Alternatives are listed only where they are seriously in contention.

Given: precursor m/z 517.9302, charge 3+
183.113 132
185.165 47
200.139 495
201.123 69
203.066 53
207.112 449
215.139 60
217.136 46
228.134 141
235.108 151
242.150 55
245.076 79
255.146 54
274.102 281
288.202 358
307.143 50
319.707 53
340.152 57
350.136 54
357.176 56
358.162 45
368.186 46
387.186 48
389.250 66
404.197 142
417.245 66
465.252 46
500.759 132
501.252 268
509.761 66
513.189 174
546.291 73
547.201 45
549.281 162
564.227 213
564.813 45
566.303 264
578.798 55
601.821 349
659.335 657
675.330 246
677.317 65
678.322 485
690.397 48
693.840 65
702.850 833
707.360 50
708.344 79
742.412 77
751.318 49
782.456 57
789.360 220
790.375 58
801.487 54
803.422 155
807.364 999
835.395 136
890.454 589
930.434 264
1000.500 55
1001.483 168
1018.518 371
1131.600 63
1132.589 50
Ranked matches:
* FSDAIQSKEEEIR	99%
Chemical formula: C66H106N18O25
Calculated monoisotopic mass: 1550.7577 Da
Source protein: Golgin subfamily B member 1 (GOLGB1, Q14789)
Residues: 2215-2227
Taxon: Homo sapiens
Measured neutral mass: 1550.769 Da
Order not shown by the fragments: I12-R13
Ions assigned:
mz,ion
203.066,internal-SD
207.112,a2
235.108,b2
242.150,internal-IQ
274.102,internal-SDA
288.202,y2
350.136,b3
387.186,internal-KEE
417.245,y3
500.759,y8-H2O++
501.252,y8-NH3++
509.761,y8++
546.291,y4
566.303,y9++
601.821,y10++
659.335,y11++
675.330,y5
693.840,y12-H2O++
702.850,y12++
803.422,y6
890.454,y7
1000.500,y8-H2O
1001.483,y8-NH3
1018.518,y8
1131.600,y9

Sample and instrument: The sample is from Homo sapiens. Sample conditions: material: cell lysate tryptic digest; method: 1D RP UHPLC-MS/MS, 240 min gradient. Enzymatic digestion was performed using trypsin. Which fragmentation method? HCD.